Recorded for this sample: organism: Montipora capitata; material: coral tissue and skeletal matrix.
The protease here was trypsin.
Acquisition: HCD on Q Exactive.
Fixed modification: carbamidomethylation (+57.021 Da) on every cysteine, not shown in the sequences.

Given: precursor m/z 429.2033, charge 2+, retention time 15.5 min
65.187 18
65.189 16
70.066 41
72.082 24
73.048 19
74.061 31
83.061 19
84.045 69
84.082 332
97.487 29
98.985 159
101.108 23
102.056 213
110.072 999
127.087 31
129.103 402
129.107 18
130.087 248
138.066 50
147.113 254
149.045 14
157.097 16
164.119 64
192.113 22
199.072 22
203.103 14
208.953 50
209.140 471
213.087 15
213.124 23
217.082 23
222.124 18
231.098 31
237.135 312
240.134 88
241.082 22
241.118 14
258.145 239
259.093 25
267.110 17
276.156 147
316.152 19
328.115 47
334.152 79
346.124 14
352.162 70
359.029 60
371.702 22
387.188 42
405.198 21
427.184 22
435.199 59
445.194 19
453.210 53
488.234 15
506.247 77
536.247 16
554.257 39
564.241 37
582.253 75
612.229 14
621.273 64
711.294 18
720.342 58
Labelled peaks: 110.072 (immonium H), 209.140 (a2), 129.103 (y1-H2O), 84.082 (immonium K-NH3), 237.135 (b2), 147.113 (y1), 130.087 (y1-NH3), 258.145 (y2-H2O), 102.056 (immonium E), 276.156 (y2), 334.152 (b3-H2O), 506.247 (y4), 582.253 (b5), 352.162 (b3), 84.045 (immonium E-H2O), 621.273 (y5), 435.199 (b4-H2O), 720.342 (y6), 453.210 (b4), 328.115 (internal DTE-H2O), 387.188 (y3-H2O), 554.257 (a5), 564.241 (b5-H2O), 74.061 (immonium T), 231.098 (internal TE), 259.093 (internal EE), 72.082 (immonium V), 217.082 (internal DT), 101.108 (immonium K), 199.072 (internal DT-H2O), 241.082 (internal EE-H2O), 405.198 (y3), 445.194 (internal VDTE), 316.152 (internal VDT), 711.294 (b6), 213.087 (internal TE-H2O), 488.234 (y4-H2O), 203.103 (internal TE-CO), 346.124 (internal DTE)
Candidates:
- HVDTEEK | 0.40
- HVTDEEK | 0.30
- another sequence or form | 0.30
These differ by one swap of neighbours.
Observed mass: 856.392 Da